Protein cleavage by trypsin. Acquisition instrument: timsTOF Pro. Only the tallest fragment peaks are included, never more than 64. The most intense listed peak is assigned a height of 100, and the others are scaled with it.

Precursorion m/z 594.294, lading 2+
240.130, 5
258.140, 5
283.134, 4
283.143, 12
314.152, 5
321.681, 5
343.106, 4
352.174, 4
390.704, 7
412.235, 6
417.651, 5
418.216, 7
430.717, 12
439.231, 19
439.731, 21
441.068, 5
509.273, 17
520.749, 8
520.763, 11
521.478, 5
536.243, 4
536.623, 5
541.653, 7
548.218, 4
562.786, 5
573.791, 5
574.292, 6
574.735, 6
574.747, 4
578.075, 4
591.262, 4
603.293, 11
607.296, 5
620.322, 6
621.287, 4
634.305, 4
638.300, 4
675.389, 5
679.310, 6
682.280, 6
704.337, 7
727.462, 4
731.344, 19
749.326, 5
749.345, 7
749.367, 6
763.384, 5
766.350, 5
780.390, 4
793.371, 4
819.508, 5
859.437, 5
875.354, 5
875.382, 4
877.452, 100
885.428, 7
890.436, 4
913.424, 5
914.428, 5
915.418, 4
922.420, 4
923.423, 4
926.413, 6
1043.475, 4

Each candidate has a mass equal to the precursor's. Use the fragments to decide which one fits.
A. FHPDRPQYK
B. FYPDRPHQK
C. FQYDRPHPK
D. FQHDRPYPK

Answer B: FYPDRPHQK. Totals of matched b and y ions: 1 for A, 7 for B, 1 for C and 1 for D.

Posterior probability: 0.99
Explained peaks: 509.273 y4+, 780.390 y6+ +DR, 390.704 y6++, 877.452 y7+ +P, 439.231 y7++, 520.763 y8++ +Y, 679.310 b5+, 913.424 b7+ +PH, 258.140 y2-NH3+, 763.384 y6-NH3+, 859.437 y7-H2O+, 430.717 y7-NH3++, 283.143 a2+, 885.428 a7+, 603.293 internal PDRPH, 439.731 y7++ M+1, 914.428 b7+ M+1